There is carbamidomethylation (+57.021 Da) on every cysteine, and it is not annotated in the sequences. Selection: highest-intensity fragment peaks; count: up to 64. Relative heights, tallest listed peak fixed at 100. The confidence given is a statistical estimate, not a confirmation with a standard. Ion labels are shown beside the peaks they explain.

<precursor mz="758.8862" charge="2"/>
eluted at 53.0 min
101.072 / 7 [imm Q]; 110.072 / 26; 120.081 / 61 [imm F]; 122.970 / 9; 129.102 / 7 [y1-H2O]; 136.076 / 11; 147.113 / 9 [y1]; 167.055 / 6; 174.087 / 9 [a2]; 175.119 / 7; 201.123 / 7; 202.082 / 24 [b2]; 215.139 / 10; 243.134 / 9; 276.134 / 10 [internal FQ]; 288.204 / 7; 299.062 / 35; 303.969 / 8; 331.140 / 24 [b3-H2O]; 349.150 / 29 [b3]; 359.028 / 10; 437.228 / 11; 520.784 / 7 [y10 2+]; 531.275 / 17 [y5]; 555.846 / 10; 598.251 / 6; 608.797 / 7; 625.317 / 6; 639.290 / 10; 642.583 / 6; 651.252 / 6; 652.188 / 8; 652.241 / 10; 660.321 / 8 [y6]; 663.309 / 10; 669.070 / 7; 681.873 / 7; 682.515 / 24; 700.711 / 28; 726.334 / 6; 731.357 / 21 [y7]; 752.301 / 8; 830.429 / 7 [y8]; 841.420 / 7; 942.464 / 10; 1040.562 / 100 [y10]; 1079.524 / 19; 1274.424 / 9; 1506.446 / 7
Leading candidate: NSFQPLVAEGPETK, confident
Mods: none
Calculated monoisotopic mass: 1515.7569 Da
Precursor error: +0.6 ppm
Intensity explained: 48%
Backbone bonds with an ion: 8 of 13
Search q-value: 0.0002
From protein: StAR-related lipid transfer protein 13 (Stard13, Q923Q2)
Precursor neutral mass: 1515.758 Da

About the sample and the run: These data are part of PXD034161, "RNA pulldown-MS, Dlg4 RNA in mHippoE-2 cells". The analysed material came from Mus musculus. Sample details: strain: mHippoE-2; material: hippocampal cell line lysate; extract: RNA pulldown, streptavidin-agarose, biotin elution. Proteins were cut into peptides with trypsin. Mass spectrometer: Q Exactive HF.